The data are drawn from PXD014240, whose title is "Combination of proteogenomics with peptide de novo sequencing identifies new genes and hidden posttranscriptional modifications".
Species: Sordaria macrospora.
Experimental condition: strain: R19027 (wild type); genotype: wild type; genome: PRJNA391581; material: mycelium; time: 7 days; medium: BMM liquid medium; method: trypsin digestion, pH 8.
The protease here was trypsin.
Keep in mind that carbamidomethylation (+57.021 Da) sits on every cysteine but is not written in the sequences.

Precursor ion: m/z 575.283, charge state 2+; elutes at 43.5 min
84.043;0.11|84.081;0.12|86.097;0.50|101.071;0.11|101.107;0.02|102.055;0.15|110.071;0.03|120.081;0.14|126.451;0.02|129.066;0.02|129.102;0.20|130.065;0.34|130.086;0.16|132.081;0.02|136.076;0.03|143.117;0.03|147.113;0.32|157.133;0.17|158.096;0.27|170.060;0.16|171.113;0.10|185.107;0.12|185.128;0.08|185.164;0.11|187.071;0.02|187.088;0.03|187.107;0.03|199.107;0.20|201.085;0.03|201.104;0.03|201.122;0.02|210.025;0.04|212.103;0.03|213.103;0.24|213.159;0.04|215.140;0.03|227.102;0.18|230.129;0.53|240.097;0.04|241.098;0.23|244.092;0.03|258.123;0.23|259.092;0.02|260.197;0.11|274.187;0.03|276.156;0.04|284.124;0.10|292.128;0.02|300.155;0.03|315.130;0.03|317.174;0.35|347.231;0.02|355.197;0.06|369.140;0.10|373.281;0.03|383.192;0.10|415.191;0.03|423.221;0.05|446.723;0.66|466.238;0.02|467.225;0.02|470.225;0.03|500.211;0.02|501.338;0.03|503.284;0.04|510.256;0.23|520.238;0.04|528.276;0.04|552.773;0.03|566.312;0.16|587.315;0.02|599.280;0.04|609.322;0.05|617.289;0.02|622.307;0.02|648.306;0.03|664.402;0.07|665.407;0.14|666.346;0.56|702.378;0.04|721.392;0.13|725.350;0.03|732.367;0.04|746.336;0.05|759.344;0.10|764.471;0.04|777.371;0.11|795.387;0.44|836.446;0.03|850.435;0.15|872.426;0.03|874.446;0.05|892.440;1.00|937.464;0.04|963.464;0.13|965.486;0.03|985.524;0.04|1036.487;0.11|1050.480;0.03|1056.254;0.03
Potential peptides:
* WAPEGVSFEK, 0.99
Modified residues: none | Monoisotopic mass: 1148.5502 Da | Species: Sordaria macrospora | Observed mass: 1148.551 Da
Assigned peaks:
147.113 → y1
276.156 → y2
423.221 → y3
510.256 → y4
609.322 → y5
666.346 → y6
795.387 → y7
892.440 → y8
446.723 → y8++
258.123 → b2
129.102 → y1-H2O
130.086 → y1-NH3
777.371 → y7-H2O
230.129 → a2
187.071 → EG internal
187.107 → VS internal
199.107 → PE-CO internal
227.102 → PE internal
284.124 → PEG internal
383.192 → PEGV internal
470.225 → PEGVS internal
617.289 → PEGVSF internal
84.043 → immonium E-H2O
84.081 → immonium K-NH3
101.107 → immonium K
102.055 → immonium E
120.081 → immonium F